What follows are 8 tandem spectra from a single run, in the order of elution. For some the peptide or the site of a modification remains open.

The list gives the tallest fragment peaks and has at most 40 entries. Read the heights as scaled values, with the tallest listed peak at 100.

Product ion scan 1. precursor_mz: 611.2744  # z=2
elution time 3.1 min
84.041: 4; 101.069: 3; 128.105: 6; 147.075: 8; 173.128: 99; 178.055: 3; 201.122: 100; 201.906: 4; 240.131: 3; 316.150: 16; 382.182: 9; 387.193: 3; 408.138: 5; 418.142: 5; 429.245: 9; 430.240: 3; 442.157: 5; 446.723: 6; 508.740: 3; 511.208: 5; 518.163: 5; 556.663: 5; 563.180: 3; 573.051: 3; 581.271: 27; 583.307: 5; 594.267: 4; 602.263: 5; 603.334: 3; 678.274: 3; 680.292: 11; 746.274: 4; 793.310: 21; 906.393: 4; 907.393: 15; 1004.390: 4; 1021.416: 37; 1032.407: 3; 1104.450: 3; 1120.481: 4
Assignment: TVDLN[Deamidated]NC[Carbamidomethyl]QEK (prob. 50%); or TVDLNN[Deamidated]C[Carbamidomethyl]QEK (prob. 5%)
The site of the modification is ambiguous.
Matched peaks for the first candidate: 101.069 immonium Q; 173.128 a2; 201.122 b2; 316.150 b3; 387.193 y3-17; 511.208 y8^2; 518.163 internal N[Deamidated]NC[Carbamidomethyl]Q; 602.263 p-18^2; 678.274 y5; 793.310 y6; 906.393 y7; 1004.390 y8-17; 1021.416 y8; 1120.481 y9

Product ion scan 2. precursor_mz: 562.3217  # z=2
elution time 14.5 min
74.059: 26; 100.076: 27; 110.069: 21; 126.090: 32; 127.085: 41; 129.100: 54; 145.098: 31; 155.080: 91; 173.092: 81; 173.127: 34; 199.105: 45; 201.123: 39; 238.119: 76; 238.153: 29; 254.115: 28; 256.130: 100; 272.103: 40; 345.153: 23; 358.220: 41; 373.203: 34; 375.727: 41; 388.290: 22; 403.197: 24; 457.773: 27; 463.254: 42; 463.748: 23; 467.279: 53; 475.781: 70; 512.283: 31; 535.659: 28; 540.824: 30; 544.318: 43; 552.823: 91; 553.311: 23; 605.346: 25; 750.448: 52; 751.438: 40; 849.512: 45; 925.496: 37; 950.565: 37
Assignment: ATTVFNTLKK as its M+1 isotope (prob. 25%)
Matched peaks: 74.059 immonium T; 129.100 y1-18; 145.098 a2; 155.080 b2-18; 173.092 b2; 173.127 internal TV-28; 201.123 internal TV; 256.130 b3-18; 373.203 b4; 375.727 y6^2; 388.290 y3; 467.279 y8-17^2; 475.781 y8^2; 552.823 p-18^2; 553.311 p-17^2; 750.448 y6; 849.512 y7; 950.565 y8

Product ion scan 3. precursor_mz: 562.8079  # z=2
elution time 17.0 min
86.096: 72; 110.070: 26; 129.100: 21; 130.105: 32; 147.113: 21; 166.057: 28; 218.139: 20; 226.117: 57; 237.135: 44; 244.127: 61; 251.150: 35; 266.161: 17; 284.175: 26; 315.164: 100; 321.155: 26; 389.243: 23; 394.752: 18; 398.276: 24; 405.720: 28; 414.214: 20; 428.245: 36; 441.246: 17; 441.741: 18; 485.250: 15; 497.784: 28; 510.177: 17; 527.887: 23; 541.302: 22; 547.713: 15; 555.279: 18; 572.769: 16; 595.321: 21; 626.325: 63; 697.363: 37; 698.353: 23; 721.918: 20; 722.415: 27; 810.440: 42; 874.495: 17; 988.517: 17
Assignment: [Carbamyl]-SLALAAAAEHK (prob. 90%)
Modifications: carbamylation on the N-terminus; Calculated mass: 1123.5986 Da
Matched peaks: 86.096 immonium L/I; 110.070 immonium H; 129.100 y1-18; 147.113 y1; 226.117 b2-18; 244.127 b2; 266.161 y2-18; 284.175 y2; 315.164 b3; 405.720 y8^2; 428.245 b4; 441.246 y9^2; 497.784 y10^2; 555.279 y5; 626.325 y6; 697.363 y7; 810.440 y8

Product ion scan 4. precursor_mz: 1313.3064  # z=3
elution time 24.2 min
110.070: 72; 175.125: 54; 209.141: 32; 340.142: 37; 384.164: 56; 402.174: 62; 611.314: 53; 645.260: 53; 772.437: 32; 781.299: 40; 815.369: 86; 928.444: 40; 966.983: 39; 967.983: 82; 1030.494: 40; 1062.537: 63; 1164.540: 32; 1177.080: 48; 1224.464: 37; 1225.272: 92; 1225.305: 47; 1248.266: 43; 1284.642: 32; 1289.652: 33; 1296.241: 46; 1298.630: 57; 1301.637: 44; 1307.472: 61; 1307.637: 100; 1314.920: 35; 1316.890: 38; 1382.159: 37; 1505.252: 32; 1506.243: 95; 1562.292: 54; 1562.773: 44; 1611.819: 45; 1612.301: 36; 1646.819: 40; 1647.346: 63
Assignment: YTHNEAVITQAEVEEVHQFTPFHEITGGNAIVEAR as its M+1 isotope (prob. 40%); or YTHNEAVITQ[Deamidated]AEVEEVHQFTPFHEITGGNAIVEAR (prob. 10%)
Deamidation and a 13C precursor both add about 1 Da.
Matched peaks for the first candidate: 110.070 immonium H; 384.164 b3-18; 402.174 b3; 645.260 b5; 772.437 y7; 815.369 b7; 928.444 b8; 1062.537 y19^2; 1382.159 y25-17^2; 1505.252 y27^2; 1646.819 y30^2

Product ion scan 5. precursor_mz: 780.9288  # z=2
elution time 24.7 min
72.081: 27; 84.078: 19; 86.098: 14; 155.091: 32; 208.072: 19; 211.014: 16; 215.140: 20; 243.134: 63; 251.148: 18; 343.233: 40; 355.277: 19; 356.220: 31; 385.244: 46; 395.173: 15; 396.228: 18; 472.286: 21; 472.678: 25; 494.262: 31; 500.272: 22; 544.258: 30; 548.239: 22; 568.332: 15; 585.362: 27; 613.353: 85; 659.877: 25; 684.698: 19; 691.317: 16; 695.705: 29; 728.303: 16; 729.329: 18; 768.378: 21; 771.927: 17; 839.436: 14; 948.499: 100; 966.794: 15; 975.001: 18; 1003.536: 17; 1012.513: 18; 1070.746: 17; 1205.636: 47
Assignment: LEISGLPEN[Deamidated]AYLLK (prob. 30%)
Matched peaks: 86.098 immonium L/I; 215.140 a2; 243.134 b2; 356.220 b3; 500.272 b5; 585.362 a6; 613.353 b6; 659.877 y12^2; 771.927 p-18^2; 839.436 b8; 948.499 y8; 1205.636 y11

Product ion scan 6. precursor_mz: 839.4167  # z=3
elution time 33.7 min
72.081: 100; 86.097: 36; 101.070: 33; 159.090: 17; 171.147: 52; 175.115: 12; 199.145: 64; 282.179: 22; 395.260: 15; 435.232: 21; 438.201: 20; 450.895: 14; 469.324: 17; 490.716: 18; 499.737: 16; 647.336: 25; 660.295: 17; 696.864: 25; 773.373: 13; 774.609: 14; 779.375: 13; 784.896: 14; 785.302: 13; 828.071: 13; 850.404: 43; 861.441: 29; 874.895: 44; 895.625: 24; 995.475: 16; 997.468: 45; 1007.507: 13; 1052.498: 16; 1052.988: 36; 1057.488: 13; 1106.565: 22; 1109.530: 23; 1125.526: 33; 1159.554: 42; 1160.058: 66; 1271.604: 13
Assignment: VVTLDQIESVWVQFASEQPYR + a sodium ion in place of a proton (+21.982 Da) (site open) (prob. 90%)
Matched peaks: 72.081 immonium V; 86.097 immonium L/I; 101.070 immonium Q; 159.090 immonium W; 171.147 a2; 175.115 y1; 199.145 b2; 282.179 b3-18; 395.260 b4-18; 435.232 y3; 773.373 y19^3; 779.375 y6; 850.404 y7; 997.468 y8; 1007.507 b9; 1052.498 y17^2; 1106.565 b10; 1125.526 y9; 1159.554 y19^2; 1160.058 y19^2 13C

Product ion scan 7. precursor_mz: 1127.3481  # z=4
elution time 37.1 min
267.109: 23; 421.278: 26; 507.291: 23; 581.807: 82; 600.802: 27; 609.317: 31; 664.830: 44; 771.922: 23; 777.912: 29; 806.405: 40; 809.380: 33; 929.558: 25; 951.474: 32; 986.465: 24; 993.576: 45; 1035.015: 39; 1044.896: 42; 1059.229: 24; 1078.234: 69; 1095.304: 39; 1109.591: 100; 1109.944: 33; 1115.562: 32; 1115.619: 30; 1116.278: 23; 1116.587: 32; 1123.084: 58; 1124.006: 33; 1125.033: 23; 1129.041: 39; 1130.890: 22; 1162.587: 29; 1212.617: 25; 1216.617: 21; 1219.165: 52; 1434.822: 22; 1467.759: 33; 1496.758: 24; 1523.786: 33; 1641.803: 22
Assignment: no confident match

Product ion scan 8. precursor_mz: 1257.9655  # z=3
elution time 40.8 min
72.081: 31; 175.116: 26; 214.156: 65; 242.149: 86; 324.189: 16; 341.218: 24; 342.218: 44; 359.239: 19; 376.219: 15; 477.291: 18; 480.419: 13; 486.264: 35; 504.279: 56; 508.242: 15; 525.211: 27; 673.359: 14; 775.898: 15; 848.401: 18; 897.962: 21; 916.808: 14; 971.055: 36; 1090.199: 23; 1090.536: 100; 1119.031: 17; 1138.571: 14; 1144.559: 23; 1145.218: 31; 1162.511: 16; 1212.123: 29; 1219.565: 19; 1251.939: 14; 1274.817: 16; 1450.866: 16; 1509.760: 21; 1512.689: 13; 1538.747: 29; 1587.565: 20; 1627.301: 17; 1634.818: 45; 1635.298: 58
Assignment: not identified

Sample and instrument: Proteolytic enzyme: trypsin. The fragmentation method was CID.